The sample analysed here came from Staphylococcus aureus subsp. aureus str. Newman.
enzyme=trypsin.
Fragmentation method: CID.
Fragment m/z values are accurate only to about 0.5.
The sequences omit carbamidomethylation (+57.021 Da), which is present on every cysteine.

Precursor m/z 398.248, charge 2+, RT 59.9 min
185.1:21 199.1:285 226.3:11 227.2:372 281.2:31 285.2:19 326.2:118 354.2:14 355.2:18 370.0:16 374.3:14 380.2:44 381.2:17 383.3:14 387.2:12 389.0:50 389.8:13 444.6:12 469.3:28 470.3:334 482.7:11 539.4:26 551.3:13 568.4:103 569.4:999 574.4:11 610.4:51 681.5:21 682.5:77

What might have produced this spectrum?
LLVPSMK(+8)
Estimated probability: 0.95
Also possible: -

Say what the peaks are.
470.3 = y4 | 569.4 = y5 | 682.5 = y6 | 227.2 = b2 | 326.2 = b3 | 199.1 = a2

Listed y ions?
y4, y5 and y6.

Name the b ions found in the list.
b2 and b3.

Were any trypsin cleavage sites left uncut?
There are none.

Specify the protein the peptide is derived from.
ATP-dependent protease ATPase subunit HslU (hslU, A6QGF4), residues 138 to 144.